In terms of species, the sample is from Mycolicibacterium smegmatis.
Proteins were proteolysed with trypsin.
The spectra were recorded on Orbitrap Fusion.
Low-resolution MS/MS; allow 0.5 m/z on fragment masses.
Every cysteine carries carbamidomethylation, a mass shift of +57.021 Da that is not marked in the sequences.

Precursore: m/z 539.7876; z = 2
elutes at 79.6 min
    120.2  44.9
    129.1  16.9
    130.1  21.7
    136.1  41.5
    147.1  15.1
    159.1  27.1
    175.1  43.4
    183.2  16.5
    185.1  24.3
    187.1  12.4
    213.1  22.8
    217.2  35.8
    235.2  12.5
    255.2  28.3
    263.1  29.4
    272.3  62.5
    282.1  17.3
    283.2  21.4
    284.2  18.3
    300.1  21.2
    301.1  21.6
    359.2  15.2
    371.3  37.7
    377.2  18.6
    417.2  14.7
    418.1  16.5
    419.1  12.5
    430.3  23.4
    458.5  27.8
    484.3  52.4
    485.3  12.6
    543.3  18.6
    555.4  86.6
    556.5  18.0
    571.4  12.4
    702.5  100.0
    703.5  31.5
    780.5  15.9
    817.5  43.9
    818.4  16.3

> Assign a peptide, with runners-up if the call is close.
GGFDFAIVPR
Probability: 99%

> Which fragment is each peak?
y1: 175.1
y2: 272.3
y3: 371.3
y4: 484.3
y5: 555.4
y6: 702.5
y7: 817.5
b4: 377.2
y2-NH3: 255.2
b4-H2O: 359.2
imm. F: 120.2
y4 iso1: 485.3
y5 iso1: 556.5
y6 iso1: 703.5
y7 iso1: 818.4